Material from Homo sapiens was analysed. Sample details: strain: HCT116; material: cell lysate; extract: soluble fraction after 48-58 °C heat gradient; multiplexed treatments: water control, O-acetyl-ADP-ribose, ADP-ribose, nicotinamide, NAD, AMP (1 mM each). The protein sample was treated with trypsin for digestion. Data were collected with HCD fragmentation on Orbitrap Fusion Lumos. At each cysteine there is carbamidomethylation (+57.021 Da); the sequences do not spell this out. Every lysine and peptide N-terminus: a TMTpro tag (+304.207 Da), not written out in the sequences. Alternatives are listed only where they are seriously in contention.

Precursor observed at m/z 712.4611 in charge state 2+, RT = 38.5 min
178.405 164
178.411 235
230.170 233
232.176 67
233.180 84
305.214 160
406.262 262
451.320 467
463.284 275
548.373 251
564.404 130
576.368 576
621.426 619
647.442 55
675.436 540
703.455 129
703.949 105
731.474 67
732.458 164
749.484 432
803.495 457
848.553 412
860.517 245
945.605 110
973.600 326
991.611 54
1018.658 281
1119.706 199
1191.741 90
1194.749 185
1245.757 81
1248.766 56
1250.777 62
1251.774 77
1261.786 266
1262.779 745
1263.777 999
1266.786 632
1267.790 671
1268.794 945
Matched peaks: 621.426 = y3, 576.368 = b3, 675.436 = b4, 451.320 = y1, 803.495 = b5, 749.484 = y4, 848.553 = y5, 973.600 = b7, 1018.658 = y7, 463.284 = b2, 406.262 = b1, 548.373 = a3, 860.517 = b6, 732.458 = y4-NH3, 305.214 = tag ion, 564.404 = y2, 703.455 = p-H2O++, 945.605 = a7, 703.949 = p-NH3++, 731.474 = y4-H2O, 647.442 = a4
Proposed sequence: TGIVQGLK
Confidence: almost certain
Next best: nothing close
PTMs: only the fixed ones; Chemical formula: C52[13C]14H116N12[15N]4O17; Monoisotopic mass: 1422.9055 Da; Intensity explained: 51%; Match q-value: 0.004; From protein: Importin subunit beta-1 (KPNB1, Q14974); Protein positions: 770-777; Precursor neutral mass: 1422.908 Da; Order taken from the database: none